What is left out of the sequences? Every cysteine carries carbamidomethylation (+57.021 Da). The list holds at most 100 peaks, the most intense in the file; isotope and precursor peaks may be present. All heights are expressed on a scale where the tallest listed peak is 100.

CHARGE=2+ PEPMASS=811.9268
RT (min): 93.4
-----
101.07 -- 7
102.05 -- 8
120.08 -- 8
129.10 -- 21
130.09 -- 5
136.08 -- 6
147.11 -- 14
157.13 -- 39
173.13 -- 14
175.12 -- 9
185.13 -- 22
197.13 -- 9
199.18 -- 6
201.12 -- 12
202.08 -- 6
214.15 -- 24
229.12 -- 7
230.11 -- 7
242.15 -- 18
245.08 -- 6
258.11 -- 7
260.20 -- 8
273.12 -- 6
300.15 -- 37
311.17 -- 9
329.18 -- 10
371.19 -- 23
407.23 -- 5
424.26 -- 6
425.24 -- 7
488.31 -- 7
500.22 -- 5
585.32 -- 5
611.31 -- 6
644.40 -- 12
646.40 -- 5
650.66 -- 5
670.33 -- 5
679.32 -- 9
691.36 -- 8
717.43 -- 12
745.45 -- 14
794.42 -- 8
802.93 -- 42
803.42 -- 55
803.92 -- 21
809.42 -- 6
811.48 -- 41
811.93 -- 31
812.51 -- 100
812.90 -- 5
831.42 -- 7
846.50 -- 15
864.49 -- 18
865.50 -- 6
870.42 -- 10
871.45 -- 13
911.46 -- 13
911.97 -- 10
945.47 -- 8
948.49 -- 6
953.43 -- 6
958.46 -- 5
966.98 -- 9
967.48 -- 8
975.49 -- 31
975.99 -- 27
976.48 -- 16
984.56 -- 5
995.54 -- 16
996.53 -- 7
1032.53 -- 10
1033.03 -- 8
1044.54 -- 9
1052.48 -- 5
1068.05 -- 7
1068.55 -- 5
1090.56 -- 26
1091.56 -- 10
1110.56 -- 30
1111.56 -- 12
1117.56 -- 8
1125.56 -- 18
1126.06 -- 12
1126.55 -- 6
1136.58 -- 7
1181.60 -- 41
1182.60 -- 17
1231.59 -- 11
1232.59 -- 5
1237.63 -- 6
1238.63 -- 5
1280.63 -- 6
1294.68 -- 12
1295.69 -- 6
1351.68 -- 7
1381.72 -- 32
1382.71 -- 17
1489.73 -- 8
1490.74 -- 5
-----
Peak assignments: 175.12 [y1+ +R]; 646.40 [y5+]; 717.43 [y6+ +A]; 864.49 [y7+ +F]; 995.54 [y8+ +M]; 1110.56 [y9+ +D]; 1181.60 [y10+ +A]; 1294.68 [y11+ +I]; 1381.72 [y12+ +S]; 691.36 [y12++]; 242.15 [b2+ +QL]; 329.18 [b3+ +S]; 311.17 [b3-H2O+]; 424.26 [b4-H2O+]; 425.24 [b4-NH3+]; 611.31 [b6-NH3+]; 101.07 [a1+]; 214.15 [a2+]; 802.93 [precursor-H2O++]; 803.42 [precursor-NH3++]; 811.93 [precursor++]; 102.05 [immonium E]; 120.08 [immonium F]; 803.92 [precursor-NH3++ iso1]; 865.50 [y7+ iso1]; 1111.56 [y9+ iso1]; 1182.60 [y10+ iso1]; 1295.69 [y11+ iso1]; 1382.71 [y12+ iso1]
Peptide: QLSIADMFAETIKR
Conf.: 90%
Molecular formula: C71H119N19O22S
Precursor mass error: -6.6 ppm
Bond coverage: 9 of 13
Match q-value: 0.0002
Observed mass: 1621.839 Da
Order taken from the database: Q1-L2, E10-K13
Looks chimeric with: ALDALEGFKGDNIDETTGVDIIK/3 at m/z 812.08, with 147.11 [y1+]; 185.13 [b2+]; 260.20 [y2+]; 300.15 [b3+]; 371.19 [b4+]; 488.31 [y4+]; 644.40 [y6+]; 745.45 [y7+]; 846.50 [y8+]; 1090.56 [y10+]; 1231.59 [b12+]; 1489.73 [y14+]

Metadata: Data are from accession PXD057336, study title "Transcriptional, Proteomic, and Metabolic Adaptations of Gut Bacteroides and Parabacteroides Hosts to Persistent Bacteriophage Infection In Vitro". Protein cleavage by trypsin. Spectra were recorded on Orbitrap Exploris 480 using HCD fragmentation.